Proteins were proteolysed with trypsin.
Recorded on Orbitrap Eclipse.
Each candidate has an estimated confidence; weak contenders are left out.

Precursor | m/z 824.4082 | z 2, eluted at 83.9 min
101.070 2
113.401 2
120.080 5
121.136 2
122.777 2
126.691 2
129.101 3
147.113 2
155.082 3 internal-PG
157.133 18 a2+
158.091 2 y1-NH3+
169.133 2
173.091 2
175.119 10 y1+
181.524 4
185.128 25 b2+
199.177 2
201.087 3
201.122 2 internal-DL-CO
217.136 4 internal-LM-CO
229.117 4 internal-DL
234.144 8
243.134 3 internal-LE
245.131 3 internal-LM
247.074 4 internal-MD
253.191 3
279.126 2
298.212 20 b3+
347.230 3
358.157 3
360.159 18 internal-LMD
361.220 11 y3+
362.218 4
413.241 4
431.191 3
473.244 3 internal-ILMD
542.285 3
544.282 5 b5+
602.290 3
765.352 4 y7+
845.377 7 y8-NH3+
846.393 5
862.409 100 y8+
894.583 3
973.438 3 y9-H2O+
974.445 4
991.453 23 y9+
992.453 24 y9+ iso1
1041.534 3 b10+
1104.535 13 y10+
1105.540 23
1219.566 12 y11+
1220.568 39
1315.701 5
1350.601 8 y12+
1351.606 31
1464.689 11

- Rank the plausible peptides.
  AILMDLEPGTMDSVR, probability 99%

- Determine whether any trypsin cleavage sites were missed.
  No.

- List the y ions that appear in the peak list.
  y1, y3, y7, y8, y9, y10, y11 and y12.